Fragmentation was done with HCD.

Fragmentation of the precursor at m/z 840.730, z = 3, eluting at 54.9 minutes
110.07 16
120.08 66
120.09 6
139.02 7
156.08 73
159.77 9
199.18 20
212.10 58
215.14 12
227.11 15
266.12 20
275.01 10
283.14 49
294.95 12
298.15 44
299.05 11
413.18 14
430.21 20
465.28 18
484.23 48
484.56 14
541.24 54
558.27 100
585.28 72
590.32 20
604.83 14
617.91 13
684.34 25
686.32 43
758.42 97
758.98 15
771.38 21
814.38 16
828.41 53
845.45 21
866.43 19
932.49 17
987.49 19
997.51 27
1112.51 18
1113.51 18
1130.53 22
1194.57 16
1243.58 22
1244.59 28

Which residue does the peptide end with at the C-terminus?
Histidine [H].

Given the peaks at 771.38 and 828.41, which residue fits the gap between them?
The peaks are 57.03 apart, matching glycine (G) with residue mass 57.02.

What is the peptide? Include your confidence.
* NPAFQPQTLMDFGSGTGSVTWAAH (prob. 99%)

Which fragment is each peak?
immonium H (110.07) | immonium F (120.08) | y(1) (156.08) | b(2) (212.10) | TL internal (215.14) | y(2) (227.11) | b(3)-NH3 (266.12) | b(3) (283.14) | y(3) (298.15) | b(4)-NH3 (413.18) | b(4) (430.21) | y(4) (484.23) | b(5)-NH3 (541.24) | b(5) (558.27) | y(5) (585.28) | y(6) (684.34) | PQTLMD internal (686.32) | y(7) (771.38) | y(8) (828.41) | b(9) (997.51) | y(12)-H2O (1112.51) | y(12)-H2O 13C (1113.51) | y(12) (1130.53) | y(23)-H2O++ (1194.57) | b(11) (1243.58) | b(11) 13C (1244.59)

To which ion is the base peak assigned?
At m/z 558.27: b(5), corresponding to the first 5 residues (NPAFQ), charge 1+.

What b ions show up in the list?
b2, b3, b4, b5, b9 and b11.